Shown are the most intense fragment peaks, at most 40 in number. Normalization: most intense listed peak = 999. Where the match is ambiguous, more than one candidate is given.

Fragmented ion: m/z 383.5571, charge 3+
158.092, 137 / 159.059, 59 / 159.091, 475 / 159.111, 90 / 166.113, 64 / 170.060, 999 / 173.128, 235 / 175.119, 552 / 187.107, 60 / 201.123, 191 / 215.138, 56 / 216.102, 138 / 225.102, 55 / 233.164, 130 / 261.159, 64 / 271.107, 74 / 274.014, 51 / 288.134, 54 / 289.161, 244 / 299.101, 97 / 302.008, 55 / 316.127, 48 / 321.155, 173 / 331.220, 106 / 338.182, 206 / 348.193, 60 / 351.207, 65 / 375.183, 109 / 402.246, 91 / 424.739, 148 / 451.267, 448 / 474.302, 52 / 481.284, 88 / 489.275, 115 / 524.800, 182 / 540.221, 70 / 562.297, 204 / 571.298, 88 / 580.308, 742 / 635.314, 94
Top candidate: VSIFIAADRR isolated at M+1
Confidence in the match: highly likely, 85%
Explained intensity: 24% | Measured neutral mass: 1147.649 Da (M+1 peak) | Order not shown by the fragments: I5-D8
Fragment ions:
158.092  y1-NH3
159.111  a2
166.113  y2++
175.119  y1
187.107  b2
331.220  y2
348.193  internal SIF
351.207  y6++
424.739  y7++
481.284  y8++
524.800  y9++
571.298  y5-NH3

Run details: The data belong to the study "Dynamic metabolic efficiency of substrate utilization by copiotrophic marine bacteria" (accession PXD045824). Organisms in this study: Alteromonas macleodii and Ruegeria pomeroyi DSS-3. Peptides were produced with trypsin as the protease. These spectra were measured on Orbitrap Fusion.